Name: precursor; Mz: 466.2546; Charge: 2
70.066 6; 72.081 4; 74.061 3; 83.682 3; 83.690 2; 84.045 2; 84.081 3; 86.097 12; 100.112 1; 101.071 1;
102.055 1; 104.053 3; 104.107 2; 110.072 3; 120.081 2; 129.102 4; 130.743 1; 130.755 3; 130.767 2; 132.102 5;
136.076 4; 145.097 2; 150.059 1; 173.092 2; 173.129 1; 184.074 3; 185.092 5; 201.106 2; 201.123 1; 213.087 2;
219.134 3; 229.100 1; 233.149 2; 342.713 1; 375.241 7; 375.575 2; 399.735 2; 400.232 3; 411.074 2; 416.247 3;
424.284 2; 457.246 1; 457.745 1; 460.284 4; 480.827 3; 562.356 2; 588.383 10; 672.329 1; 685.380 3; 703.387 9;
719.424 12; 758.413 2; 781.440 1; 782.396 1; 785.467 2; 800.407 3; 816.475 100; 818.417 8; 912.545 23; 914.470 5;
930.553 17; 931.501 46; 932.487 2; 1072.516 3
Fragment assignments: 132.102 is y1 +I, 233.149 is y2 +T, 460.284 is y4 +RA, 588.383 is y5 +K, 719.424 is y6 +M, 816.475 is y7 +P, 213.087 is b2 +DP, 800.407 is b7, 399.735 is y7-18^2, 400.232 is y7-17^2, 782.396 is b7-18, 185.092 is a2, 457.246 is p-18^2, 457.745 is p-17^2, 931.501 is p, 145.097 is int(AT-28), 173.092 is int(AT), 201.106 is int(PM-28), 229.100 is int(PM), 685.380 is int(PMKRAT), 70.066 is Imm-P, 74.061 is Imm-T, 84.081 is Imm-K-17, 86.097 is Imm-L/I, 104.053 is Imm-M
First choice: DPMKRATI
How sure: 99%
PTMs: none; Error: -1.1 ppm; Explained intensity: 63%; From protein: 5'-AMP-activated protein kinase catalytic subunit alpha-1 (PRKAA1, Q13131); Protein positions: 263-270; Species: Homo sapiens; Observed mass: 930.495 Da; Residues the ladder does not order: R5-A6

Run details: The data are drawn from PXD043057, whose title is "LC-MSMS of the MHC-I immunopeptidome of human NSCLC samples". The sample originates from Homo sapiens. Sample details: material: lung tumor tissue; clinical group: non-small cell lung carcinoma; extract: MHC class I immunoprecipitation (W6/32), eluted peptides. Enzyme field: none; sample not digested. Spectra were acquired on orbitrap.